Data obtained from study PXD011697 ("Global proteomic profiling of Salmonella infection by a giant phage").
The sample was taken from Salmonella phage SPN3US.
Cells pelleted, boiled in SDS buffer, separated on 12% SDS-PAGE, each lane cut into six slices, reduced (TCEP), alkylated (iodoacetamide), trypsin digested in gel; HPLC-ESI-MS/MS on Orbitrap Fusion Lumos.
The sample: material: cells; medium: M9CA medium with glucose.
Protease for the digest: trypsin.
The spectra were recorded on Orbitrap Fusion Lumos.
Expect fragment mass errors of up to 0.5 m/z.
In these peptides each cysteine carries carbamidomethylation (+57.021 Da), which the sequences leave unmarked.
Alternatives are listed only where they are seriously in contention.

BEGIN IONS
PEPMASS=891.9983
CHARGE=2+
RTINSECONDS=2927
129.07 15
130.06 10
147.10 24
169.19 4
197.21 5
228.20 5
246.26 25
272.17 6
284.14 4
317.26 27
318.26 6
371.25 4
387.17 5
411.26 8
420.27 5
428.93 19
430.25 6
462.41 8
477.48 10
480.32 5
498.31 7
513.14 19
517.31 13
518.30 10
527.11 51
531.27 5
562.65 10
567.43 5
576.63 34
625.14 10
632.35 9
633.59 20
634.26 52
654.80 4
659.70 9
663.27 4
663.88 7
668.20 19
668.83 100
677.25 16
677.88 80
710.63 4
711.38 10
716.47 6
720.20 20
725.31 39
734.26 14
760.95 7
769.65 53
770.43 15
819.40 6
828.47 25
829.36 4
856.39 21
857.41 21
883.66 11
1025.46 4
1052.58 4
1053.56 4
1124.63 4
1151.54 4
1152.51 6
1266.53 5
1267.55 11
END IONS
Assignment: RVFQTHSPVVDSIAVK 0.99
Mods: none
Theoretical neutral mass: 1781.9788 Da
Observed mass: 1781.982 Da
Residues the ladder does not order: R1-Q4, T5-S7, V10-D11
Ion assignments: 129.07: y1-H2O or a1, 147.10: y1, 246.26: y2, 317.26: y3, 430.25: y4, 477.48: b8++, 517.31: y5, 527.11: b9++, 531.27: b4, 576.63: y11++ or b10++, 632.35: y6 or b5, 634.26: b11++, 769.65: b14++, 828.47: a7, 856.39: b7, 1052.58: b9, 1266.53: b11